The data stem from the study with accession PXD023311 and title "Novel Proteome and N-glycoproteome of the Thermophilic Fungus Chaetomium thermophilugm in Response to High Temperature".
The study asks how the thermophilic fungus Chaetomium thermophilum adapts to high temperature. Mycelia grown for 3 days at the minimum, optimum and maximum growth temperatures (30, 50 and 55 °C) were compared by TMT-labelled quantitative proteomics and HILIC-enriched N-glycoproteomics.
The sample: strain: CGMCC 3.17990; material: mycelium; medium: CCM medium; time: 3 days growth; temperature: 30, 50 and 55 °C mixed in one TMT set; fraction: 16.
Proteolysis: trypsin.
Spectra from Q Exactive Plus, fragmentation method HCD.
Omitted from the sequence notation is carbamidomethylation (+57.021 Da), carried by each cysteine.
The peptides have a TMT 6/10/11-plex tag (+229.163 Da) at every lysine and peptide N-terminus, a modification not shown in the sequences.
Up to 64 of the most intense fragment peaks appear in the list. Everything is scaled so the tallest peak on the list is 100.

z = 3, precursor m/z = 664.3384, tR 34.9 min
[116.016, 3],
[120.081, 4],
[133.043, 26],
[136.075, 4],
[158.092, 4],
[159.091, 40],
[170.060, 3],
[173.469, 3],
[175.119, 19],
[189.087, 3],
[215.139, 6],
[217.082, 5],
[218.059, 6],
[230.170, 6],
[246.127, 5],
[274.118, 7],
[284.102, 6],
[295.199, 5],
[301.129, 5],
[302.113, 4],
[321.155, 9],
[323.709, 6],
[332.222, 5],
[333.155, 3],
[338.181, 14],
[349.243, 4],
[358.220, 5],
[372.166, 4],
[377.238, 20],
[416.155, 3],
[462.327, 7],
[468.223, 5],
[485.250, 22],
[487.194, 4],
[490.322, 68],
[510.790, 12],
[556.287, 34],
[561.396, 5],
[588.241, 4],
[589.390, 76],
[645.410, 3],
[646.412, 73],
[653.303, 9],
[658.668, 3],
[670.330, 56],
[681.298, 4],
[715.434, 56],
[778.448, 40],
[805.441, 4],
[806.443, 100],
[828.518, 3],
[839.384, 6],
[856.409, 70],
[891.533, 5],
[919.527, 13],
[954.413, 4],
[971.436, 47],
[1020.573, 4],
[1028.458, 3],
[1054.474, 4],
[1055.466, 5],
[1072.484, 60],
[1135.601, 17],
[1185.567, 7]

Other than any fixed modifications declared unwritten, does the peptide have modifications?
Modifications to report: none.

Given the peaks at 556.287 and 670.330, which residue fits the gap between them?
Delta = 114.043; match: asparagine (N) (residue mass 114.043).

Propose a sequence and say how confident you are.
FLVGCITDWNAFYR
How sure: 0.99
Lower-ranked matches: none found

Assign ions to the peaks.
* 120.081 = immonium F
* 133.043 = immonium C(cam)
* 136.075 = immonium Y
* 158.092 = y1-NH3
* 159.091 = immonium W
* 175.119 = y1
* 189.087 = int. TD-CO
* 215.139 = int. IT
* 217.082 = int. TD
* 218.059 = int. GC
* 230.170 = cleaved tag
* 274.118 = int. DW-CO
* 301.129 = int. WN
* 302.113 = int. DW
* 321.155 = y2-NH3
* 333.155 = int. NAF
* 338.181 = y2
* 349.243 = a1
* 372.166 = int. WNA
* 377.238 = b1
* 416.155 = int. DWN
* 462.327 = a2
* 468.223 = y3-NH3
* 485.250 = y3
* 487.194 = int. DWNA
* 490.322 = b2
* 556.287 = y4
* 561.396 = a3
* 589.390 = b3
* 646.412 = b4
* 653.303 = y5-NH3
* 658.668 = p-NH3^3
* 670.330 = y5
* 778.448 = a5
* 806.443 = b5
* 839.384 = y6-NH3
* 856.409 = y6
* 891.533 = a6
* 919.527 = b6
* 954.413 = y7-NH3
* 971.436 = y7
* 1020.573 = b7
* 1054.474 = y8-H2O
* 1055.466 = y8-NH3
* 1072.484 = y8
* 1135.601 = b8
* 1185.567 = y9

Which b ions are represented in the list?
b1, b2, b3, b4, b5, b6, b7 and b8.

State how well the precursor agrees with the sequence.
By calculation the m/z is 664.3397, which means an error of -2.0 ppm.

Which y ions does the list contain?
y1, y2, y3, y4, y5, y6, y7, y8 and y9.